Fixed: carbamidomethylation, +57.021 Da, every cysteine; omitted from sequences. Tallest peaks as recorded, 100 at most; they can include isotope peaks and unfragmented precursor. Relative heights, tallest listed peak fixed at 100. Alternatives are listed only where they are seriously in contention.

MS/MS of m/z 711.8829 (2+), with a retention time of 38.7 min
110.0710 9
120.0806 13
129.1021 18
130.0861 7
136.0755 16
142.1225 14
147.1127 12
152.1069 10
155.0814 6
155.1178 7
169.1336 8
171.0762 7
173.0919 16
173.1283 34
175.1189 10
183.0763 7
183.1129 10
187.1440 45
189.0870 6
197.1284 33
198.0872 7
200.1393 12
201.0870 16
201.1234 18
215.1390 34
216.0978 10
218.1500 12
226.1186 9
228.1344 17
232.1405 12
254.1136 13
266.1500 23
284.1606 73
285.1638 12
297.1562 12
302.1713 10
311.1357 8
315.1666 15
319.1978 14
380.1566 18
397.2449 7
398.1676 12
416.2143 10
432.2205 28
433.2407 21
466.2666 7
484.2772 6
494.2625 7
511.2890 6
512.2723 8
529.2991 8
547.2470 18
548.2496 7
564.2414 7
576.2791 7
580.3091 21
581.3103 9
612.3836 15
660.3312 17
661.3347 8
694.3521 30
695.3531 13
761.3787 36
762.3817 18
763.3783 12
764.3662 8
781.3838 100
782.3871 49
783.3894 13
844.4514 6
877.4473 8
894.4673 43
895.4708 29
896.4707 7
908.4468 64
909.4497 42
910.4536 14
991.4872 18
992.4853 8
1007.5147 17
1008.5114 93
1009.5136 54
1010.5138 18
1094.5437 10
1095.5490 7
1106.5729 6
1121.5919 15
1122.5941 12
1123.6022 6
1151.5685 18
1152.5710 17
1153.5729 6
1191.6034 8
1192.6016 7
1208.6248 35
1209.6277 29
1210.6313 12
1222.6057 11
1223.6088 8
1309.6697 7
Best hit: LTSLNLSNFNTAK
Match probability: 0.99
Mods: none
Elemental formula: C62H103N17O21
Precursor error: -0.1 ppm
Share of listed intensity explained: 63%
Bond coverage: 12 of 12
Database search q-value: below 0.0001
Observed mass: 1421.751 Da
Order taken from the database: none
Annotation: immonium F (120.0806), y(1)-H2O (129.1021), y(1)-NH3 (130.0861), y(1) (147.1127), internal TA-H2O (155.0814), internal TS-H2O (171.0762), internal TA (173.0919), a(2) (187.1440), internal TS (189.0870), b(2)-H2O (197.1284), internal NT-H2O (198.0872), y(2)-H2O (200.1393), y(2)-NH3 (201.1234), b(2) (215.1390), internal NT (216.0978), y(2) (218.1500), internal LN (228.1344), b(3)-H2O (284.1606), b(3)-H2O M+1 (285.1638), internal SLN-H2O (297.1562), b(3) (302.1713), internal SLN (315.1666), y(3) (319.1978), b(4)-H2O (397.2449), y(4)-NH3 (416.2143), y(4) (433.2407), b(5)-H2O (511.2890), b(5)-NH3 (512.2723), b(5) (529.2991), y(5) (580.3091), y(5) M+1 (581.3103), y(6) (694.3521), y(6) M+1 (695.3531), y(7) (781.3838), y(7) M+1 (782.3871), y(7) M+2 (783.3894), y(8)-NH3 (877.4473), y(8) (894.4673), y(8) M+1 (895.4708), y(8) M+2 (896.4707), y(9)-NH3 (991.4872), y(9)-NH3 M+1 (992.4853), y(9) (1008.5114), y(9) M+1 (1009.5136), y(9) M+2 (1010.5138), y(10) (1121.5919), y(10) M+1 (1122.5941), y(10) M+2 (1123.6022), y(11)-NH3 (1191.6034), y(11)-NH3 M+1 (1192.6016), y(11) (1208.6248), y(11) M+1 (1209.6277), y(11) M+2 (1210.6313), y(12) (1309.6697)
Probably mixed in: EAAGSVFTLDAEGR (2+), giving y(1) (175.1189), b(2) (201.0870), y(2) (232.1405), y(4) (432.2205), y(5) (547.2470), y(6) (660.3312), y(7) (761.3787), y(8) (908.4468), y(9) (1007.5147), y(10) (1094.5437), y(11) (1151.5685), y(12) (1222.6057)

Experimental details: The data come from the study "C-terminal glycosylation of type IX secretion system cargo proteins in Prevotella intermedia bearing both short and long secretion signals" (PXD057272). The analysed material came from Prevotella intermedia ATCC 25611 = DSM 20706. Recorded for this sample: strain: ATCC 25611; medium: brain-heart infusion and tryptic soy broth with hemin, vitamin K and cysteine; time: 24 h growth. Digestion: trypsin. The spectra were recorded on Orbitrap Fusion Lumos.